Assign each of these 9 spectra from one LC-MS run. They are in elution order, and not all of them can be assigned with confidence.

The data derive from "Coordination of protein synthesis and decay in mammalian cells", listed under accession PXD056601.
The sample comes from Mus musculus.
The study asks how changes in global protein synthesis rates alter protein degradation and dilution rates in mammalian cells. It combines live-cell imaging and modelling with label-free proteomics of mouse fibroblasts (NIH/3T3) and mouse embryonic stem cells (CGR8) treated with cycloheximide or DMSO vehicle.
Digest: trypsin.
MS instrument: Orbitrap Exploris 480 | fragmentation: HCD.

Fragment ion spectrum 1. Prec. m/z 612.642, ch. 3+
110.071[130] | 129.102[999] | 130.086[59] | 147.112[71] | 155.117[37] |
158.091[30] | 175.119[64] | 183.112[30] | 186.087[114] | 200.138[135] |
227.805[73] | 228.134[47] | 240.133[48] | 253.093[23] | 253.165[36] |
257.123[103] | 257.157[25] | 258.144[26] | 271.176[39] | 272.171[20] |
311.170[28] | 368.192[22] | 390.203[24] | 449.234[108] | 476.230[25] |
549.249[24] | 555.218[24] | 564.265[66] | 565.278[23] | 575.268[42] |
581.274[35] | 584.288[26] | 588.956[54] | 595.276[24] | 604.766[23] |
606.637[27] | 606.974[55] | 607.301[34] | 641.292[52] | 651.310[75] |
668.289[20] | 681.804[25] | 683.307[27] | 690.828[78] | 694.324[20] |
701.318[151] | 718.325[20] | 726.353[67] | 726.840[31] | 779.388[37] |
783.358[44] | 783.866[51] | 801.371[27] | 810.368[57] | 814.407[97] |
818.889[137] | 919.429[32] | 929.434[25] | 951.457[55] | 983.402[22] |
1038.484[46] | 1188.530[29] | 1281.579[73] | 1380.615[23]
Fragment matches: 110.07 imm. H; 129.10 y1-H2O; 130.09 y1-NH3; 147.11 y1; 158.09 internal AN-CO; 183.11 b2-NH3; 186.09 internal AN; 200.14 b2; 253.09 internal HD; 253.17 b3-H2O; 257.12 internal ANA; 258.14 y2-NH3; 271.18 b3; 368.19 b4-NH3; 449.23 y4; 476.23 y8 2+; 564.27 y5; 575.27 y10-NH3 2+; 588.96 y16 3+; 606.64 precursor-H2O 3+; 606.97 precursor-NH3 3+; 641.29 y11 2+; 683.31 y6-H2O; 690.83 y12 2+; 701.32 y6; 726.35 y13 2+; 783.36 y14 2+; 783.87 y14 2+ isotope; 810.37 y15-NH3 2+; 814.41 y7; 818.89 y15 2+; 951.46 y8; 1038.48 y9; 1281.58 y11
Match: AKANAVDQSHLHDSSQK (90%)
Protein: Phosphoinositide 3-kinase regulatory subunit 4 (Pik3r4, Q8VD65)

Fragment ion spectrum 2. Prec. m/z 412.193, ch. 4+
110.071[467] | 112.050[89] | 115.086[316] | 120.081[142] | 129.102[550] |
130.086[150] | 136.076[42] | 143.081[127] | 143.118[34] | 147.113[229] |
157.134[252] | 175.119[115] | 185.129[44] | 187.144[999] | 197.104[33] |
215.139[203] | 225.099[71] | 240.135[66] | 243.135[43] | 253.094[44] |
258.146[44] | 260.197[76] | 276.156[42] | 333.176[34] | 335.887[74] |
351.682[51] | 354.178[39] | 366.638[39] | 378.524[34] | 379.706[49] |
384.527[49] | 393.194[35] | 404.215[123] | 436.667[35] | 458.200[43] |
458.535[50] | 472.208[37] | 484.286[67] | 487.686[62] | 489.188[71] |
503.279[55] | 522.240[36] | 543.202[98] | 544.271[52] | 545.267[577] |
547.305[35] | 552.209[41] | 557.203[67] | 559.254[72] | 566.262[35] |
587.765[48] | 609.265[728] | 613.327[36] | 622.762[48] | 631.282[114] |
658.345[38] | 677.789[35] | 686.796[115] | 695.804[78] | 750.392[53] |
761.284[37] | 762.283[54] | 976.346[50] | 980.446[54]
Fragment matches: 110.07 imm. H; 115.09 a2; 129.10 y1-H2O; 130.09 y1-NH3; 143.08 b2; 147.11 y1; 260.20 y2; 484.29 y4; 559.25 y9 2+; 587.77 y10 2+; 613.33 y5; 622.76 y11-NH3 2+; 631.28 y11 2+; 686.80 y12-H2O 2+; 695.80 y12 2+; 750.39 y6; 980.45 y8
Match: AAIESGHDDHESHIK (99%)

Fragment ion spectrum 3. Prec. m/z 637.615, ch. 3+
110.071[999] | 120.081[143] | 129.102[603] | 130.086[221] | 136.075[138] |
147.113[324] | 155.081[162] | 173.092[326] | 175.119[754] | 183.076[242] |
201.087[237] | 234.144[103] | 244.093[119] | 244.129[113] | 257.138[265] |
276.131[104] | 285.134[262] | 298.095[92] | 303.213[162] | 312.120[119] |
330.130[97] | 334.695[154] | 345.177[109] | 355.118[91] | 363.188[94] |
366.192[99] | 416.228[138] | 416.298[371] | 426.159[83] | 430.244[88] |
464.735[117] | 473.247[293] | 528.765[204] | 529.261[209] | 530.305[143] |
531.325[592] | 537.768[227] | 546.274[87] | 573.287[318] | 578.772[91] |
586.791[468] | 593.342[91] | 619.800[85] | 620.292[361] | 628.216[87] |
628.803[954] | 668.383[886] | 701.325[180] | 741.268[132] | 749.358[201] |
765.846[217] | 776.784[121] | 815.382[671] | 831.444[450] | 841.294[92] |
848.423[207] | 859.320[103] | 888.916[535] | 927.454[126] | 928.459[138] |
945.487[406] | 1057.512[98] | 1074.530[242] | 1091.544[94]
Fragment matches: 110.07 imm. H; 129.10 y1-H2O; 130.09 y1-NH3; 147.11 y1; 355.12 b3; 529.26 y9 2+; 741.27 b12 2+; 776.78 b13 2+; 1057.51 y9
Match: C[+57.0215]GHLC[+57.0215]PESC[+57.0215]HDQALVK (90%)
Protein: Nuclear transcription factor, X-box binding-like 1 (Nfxl1, E9Q8I7)

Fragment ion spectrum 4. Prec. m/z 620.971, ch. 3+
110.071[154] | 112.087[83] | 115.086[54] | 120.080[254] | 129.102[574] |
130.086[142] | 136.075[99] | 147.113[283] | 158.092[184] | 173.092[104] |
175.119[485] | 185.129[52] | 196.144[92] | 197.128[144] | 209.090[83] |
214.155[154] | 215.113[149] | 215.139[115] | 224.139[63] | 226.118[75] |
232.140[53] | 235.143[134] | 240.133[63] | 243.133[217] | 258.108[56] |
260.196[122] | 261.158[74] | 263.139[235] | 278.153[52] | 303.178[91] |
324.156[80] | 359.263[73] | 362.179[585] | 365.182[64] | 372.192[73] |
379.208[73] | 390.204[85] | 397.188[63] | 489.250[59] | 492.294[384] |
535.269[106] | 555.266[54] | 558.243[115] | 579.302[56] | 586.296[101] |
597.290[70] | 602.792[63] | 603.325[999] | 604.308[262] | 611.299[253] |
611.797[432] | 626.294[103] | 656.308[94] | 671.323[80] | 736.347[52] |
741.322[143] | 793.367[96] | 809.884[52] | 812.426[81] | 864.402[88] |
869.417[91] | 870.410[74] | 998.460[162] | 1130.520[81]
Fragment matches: 110.07 imm. H; 112.09 imm. R-NH3; 120.08 imm. F; 158.09 y1-NH3; 175.12 y1; 226.12 b2-NH3; 558.24 y4; 671.32 y5; 736.35 y12 2+; 809.88 y13 2+; 1130.52 y9
Match: NKFNQVESDKLHMDR (85%)
Protein: Polypeptide N-acetylgalactosaminyltransferase 2 (Galnt2, Q6PB93)
Another precursor seems to contribute: QLEKDFNSMK, 2+, precursor 620.30. Ions: 147.11 y1; 278.15 y2; 365.18 y3; 626.29 y5; 741.32 y6; 869.42 y7; 998.46 y8

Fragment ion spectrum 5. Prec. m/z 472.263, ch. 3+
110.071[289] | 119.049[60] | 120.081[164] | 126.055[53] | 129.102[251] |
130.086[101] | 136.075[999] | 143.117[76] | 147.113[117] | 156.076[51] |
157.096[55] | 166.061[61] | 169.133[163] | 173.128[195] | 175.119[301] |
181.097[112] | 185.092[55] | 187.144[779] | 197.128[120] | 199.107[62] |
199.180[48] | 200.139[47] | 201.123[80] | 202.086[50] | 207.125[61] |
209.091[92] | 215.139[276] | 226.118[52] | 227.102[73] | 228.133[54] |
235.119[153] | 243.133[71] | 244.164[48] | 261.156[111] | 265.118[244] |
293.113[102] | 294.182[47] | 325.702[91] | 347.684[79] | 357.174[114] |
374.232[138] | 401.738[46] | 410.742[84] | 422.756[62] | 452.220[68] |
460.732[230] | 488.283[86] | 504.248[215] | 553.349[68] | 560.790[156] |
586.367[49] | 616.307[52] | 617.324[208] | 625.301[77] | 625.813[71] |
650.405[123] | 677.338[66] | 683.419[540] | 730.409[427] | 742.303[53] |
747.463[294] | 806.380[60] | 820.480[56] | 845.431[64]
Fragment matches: 110.07 imm. H; 175.12 y1; 199.11 a2; 209.09 b2-H2O; 227.10 b2; 410.74 y7 2+; 586.37 y5; 683.42 y6; 820.48 y7
Match: EPLASPHPAQLVR (90%)
Protein: MKIAA0670 protein (Acin1, Q80TU6)

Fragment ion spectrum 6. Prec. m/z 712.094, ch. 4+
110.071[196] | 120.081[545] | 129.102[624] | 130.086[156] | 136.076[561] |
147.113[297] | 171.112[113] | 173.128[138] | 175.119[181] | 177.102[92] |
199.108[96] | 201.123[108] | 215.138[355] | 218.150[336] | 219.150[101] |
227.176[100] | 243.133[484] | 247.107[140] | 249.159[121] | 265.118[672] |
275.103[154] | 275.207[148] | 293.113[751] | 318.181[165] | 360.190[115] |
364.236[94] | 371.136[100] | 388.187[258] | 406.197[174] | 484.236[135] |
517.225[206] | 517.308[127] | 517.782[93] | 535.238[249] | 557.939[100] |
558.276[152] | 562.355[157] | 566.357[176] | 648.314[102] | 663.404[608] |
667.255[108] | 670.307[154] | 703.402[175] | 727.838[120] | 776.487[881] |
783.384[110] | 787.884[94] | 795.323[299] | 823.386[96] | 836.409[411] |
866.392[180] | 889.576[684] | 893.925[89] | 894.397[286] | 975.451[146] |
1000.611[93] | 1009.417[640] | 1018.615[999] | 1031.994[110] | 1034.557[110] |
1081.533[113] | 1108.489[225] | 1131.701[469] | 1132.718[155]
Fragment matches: 129.10 y1-H2O; 130.09 y1-NH3; 136.08 imm. Y; 147.11 y1; 201.12 y2-NH3; 218.15 y2; 557.94 y14 3+; 558.28 y14 3+ isotope; 670.31 b6; 783.38 b7; 787.88 y13 2+; 836.41 y14 2+; 893.93 y15 2+; 975.45 y16 2+; 1031.99 y17 2+
Match: IPTNDELLYDPEKDNRDQAWVDAK (90%)
Protein: E2F-associated phosphoprotein (Eapp, Q5BU09)
Another precursor seems to contribute: EYIEIITSSIKK, 2+, precursor 712.41. Ions: 275.21 y2; 293.11 b2; 406.20 b3; 535.24 b4; 562.36 y5; 663.40 y6; 776.49 y7; 889.58 y8; 1018.62 y9; 1131.70 y10

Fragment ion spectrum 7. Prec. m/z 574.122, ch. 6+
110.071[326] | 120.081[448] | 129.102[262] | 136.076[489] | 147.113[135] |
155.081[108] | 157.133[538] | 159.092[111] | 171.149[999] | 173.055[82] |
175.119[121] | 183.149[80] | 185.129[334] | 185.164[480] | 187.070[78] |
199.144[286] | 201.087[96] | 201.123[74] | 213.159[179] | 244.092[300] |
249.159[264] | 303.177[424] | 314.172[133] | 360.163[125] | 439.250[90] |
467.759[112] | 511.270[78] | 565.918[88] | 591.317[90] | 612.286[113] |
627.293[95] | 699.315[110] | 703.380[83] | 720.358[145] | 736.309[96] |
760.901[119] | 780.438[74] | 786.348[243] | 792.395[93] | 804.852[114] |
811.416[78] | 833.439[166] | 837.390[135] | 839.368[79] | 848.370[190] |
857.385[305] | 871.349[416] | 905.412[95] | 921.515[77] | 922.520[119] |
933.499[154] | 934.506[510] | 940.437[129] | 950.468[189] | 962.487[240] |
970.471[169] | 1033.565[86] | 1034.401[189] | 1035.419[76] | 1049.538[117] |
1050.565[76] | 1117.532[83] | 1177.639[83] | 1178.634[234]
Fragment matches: 110.07 imm. H; 120.08 imm. F; 171.15 a2; 175.12 y1; 199.14 b2; 303.18 y2; 314.17 internal EAL; 565.92 y15 3+; 612.29 y5; 627.29 y17 3+; 699.32 y6; 786.35 y7; 804.85 y14 2+; 839.37 y8-H2O; 848.37 y15 2+; 857.39 y8; 940.44 y17 2+; 962.49 b29 3+; 970.47 y9; 1117.53 y10
Match: VVGTVGQHAGELVEALALSHC[+57.0215]GHFLASSGHDQR (90%)
Protein: Wdr55 protein (Wdr55, Q91X61)

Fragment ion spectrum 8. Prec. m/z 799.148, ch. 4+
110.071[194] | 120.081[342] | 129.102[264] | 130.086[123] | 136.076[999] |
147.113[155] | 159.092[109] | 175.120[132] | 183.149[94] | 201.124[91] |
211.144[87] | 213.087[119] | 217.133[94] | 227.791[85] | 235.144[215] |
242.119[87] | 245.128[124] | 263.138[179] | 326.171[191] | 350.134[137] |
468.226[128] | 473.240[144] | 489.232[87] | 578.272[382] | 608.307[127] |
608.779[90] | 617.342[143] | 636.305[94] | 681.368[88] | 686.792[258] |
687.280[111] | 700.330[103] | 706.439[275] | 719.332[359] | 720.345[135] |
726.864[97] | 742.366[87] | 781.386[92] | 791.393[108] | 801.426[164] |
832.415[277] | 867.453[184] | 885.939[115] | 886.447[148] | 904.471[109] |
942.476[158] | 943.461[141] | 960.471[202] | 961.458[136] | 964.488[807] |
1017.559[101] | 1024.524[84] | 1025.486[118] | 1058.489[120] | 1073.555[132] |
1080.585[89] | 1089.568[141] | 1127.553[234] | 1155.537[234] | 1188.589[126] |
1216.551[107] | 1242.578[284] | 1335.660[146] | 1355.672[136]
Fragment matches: 110.07 imm. H; 120.08 imm. F; 175.12 y1; 578.27 b5-H2O; 636.31 b11 2+; 742.37 y6; 1025.49 y9; 1089.57 y21 2+
Match: MDHLVC[+57.0215]FLPGTLALGVHHGLPADHMDLAR (60%)

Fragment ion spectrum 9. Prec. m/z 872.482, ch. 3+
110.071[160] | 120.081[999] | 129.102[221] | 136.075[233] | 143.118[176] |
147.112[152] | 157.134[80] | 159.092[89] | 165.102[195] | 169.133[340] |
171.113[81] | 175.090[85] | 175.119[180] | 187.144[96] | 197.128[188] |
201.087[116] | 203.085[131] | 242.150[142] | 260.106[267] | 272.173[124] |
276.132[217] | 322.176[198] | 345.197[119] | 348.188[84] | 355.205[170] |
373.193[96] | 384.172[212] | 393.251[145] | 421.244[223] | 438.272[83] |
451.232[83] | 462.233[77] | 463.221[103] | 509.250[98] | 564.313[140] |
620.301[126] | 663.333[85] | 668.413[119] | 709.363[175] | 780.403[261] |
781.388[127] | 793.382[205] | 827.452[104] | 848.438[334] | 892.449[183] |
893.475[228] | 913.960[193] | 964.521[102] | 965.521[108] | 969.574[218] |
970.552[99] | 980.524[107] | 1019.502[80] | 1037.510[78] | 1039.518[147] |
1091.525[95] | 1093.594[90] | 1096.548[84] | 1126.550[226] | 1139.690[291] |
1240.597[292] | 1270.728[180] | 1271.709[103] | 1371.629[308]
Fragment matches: 110.07 imm. H; 129.10 y1-H2O; 147.11 y1; 197.13 a2; 322.18 b3; 393.25 a4; 421.24 b4; 668.41 y6; 969.57 y9; 1139.69 y11; 1270.73 y12
Match: [-17.0265]-QIPVLQTNNGPSLMGLSTIATHLVK (90%)
Protein: Eukaryotic translation elongation factor 1 epsilon-1 (Eef1e1, Q9D1M4)